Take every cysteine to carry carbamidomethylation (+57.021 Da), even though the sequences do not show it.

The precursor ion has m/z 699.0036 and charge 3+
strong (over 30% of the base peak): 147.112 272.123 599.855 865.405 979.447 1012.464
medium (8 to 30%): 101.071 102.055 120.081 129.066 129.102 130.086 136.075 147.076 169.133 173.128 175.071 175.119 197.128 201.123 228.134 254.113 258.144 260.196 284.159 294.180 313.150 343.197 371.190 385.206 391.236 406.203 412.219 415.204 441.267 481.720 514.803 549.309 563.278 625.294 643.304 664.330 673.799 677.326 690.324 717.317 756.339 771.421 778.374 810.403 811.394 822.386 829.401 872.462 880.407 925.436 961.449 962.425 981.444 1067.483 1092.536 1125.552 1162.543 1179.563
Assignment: SSPVSQGSSVSLNSNDSAMLK (prob. 0.98)
PTMs: none
Monoisotopic mass: 2093.9899 Da
Error: -0.4 ppm
Matched intensity: 55%
Cleavages seen: 14 of 20
Labelled peaks:
101.071 immonium Q
129.102 y1-H2O
130.086 y1-NH3
147.076 a2
147.112 y1
169.133 internal PV-CO
173.128 internal SL-CO
175.071 b2
197.128 internal PV
201.123 internal SL
228.134 internal LN
254.113 b3-H2O
260.196 y2
272.123 b3
284.159 internal SPV
343.197 a4
371.190 b4
391.236 y3
412.219 internal PVSQ
549.309 y5
625.294 b7-H2O
643.304 b7
664.330 y6
778.374 y7
865.405 y8
962.425 y9-NH3
979.447 y9
1092.536 y10
1162.543 y11-NH3
1179.563 y11

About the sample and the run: The sample comes from Homo sapiens. The sample: material: primary fallopian tube epithelial cells. Proteolysis: trypsin. Frag. method: HCD.